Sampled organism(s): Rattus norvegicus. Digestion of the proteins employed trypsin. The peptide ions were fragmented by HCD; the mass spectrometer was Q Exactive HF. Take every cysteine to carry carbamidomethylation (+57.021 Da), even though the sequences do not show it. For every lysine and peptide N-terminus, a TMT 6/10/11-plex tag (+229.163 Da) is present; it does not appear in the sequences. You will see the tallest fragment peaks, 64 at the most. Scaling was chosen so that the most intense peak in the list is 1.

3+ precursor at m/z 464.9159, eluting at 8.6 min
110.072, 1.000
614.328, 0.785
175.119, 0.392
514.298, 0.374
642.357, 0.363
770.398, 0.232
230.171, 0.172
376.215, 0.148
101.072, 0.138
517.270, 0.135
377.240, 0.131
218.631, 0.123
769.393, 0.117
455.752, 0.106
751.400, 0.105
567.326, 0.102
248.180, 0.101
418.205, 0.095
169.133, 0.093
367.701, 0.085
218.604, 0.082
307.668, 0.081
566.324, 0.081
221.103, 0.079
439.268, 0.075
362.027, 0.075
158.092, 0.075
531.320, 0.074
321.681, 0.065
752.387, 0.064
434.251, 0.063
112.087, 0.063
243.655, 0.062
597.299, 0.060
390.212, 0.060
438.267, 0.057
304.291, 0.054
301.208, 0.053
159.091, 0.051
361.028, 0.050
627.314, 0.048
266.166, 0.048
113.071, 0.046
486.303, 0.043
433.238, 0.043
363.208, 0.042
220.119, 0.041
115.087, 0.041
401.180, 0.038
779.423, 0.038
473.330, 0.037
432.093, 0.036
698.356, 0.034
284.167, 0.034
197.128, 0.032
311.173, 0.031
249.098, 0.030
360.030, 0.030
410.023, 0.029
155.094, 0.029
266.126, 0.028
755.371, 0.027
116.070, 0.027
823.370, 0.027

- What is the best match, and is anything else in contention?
  FHQHPVNER, near certain, 99%

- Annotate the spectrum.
  y1+ at 175.119, y3+ at 418.205, y4+ at 517.270, y5+ at 614.328, y5++ at 307.668, b1+ at 377.240, b2+ at 514.298, b3+ at 642.357, b3++ at 321.681, b4+ at 779.423, b4++ at 390.212, y1-NH3+ at 158.092, y3-NH3+ at 401.180, y5-NH3+ at 597.299, a2+ at 486.303, PV-CO internal at 169.133, PV internal at 197.128, HQ internal at 266.126, PVN internal at 311.173, imm(Q) at 101.072, imm(H) at 110.072, imm(R-NH3) at 112.087, intact tag at 230.171

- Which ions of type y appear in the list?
  y1, y3, y4 and y5.

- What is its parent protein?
  Glycosyltransferase 8 domain-containing protein 1 (Glt8d1, Q6AYF6), residues 54 to 62.

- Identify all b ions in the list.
  b1, b2, b3 and b4.

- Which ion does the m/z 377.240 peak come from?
  The signal at m/z 377.240 is annotated b1+: the first residue (F), charge 1+.